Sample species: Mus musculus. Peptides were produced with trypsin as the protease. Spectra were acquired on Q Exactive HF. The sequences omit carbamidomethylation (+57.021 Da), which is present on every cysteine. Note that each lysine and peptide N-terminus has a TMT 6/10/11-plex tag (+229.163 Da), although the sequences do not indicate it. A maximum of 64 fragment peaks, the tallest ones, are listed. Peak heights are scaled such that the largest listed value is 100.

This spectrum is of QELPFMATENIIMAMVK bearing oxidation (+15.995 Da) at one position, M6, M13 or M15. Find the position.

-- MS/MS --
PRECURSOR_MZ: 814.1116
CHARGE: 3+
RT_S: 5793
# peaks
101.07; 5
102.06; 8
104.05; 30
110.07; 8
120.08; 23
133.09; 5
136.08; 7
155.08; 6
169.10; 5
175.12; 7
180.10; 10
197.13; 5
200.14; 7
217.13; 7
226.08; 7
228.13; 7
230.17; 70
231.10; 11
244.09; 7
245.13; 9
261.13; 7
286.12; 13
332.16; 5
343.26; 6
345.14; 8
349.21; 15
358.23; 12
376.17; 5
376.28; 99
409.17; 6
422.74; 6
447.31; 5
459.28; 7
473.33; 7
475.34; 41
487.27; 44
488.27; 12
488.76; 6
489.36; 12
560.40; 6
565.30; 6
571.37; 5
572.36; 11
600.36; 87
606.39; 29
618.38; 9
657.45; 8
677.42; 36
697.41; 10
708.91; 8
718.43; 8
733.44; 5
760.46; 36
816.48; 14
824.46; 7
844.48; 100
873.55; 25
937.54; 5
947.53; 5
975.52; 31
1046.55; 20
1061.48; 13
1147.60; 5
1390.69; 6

On the basis of y(3) at 606.39 and y(4) at 677.42, the site that fits is M13, not M15. Modification at M13 explains y(5) at 824.46, b(6) at 975.52 and b(7) at 1046.55; modification at M6 does not. It is on M13, making the peptide QELPFMATENIIM(+15.99)AMVK.

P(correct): 99%
Fragment matches: 101.07 (immonium Q) | 102.06 (immonium E) | 104.05 (immonium M) | 120.08 (immonium F) | 200.14 (int(NI-CO)) | 217.13 (int(PF-CO)) | 226.08 (int(EN-H2O)) | 228.13 (int(NI)) | 230.17 (intact tag) | 231.10 (int(TE)) | 244.09 (int(EN)) | 245.13 (int(PF)) | 261.13 (int(IM(+15.99))) | 332.16 (int(IM(+15.99)A)) | 345.14 (int(TEN)) | 358.23 (b(1)) | 376.17 (int(PFM)) | 376.28 (y(1)) | 459.28 (a(2)) | 475.34 (y(2)) | 487.27 (b(2)) | 572.36 (a(3)) | 600.36 (b(3)) | 606.39 (y(3)) | 677.42 (y(4)) | 697.41 (b(4)) | 760.46 (y(5)-CH4SO) | 816.48 (a(5)) | 824.46 (y(5)) | 844.48 (b(5)) | 873.55 (y(6)-CH4SO) | 937.54 (y(6)) | 975.52 (b(6)) | 1046.55 (b(7)) | 1147.60 (b(8)) | 1390.69 (b(10))
Looks chimeric with: IVEFLQSFDEITAM(+15.99)TGDGVNDAPALK, 4+, precursor 814.68. Ions: 489.36 (y(2)) | 560.40 (y(3)) | 571.37 (b(3)) | 657.45 (y(4)) | 718.43 (b(4))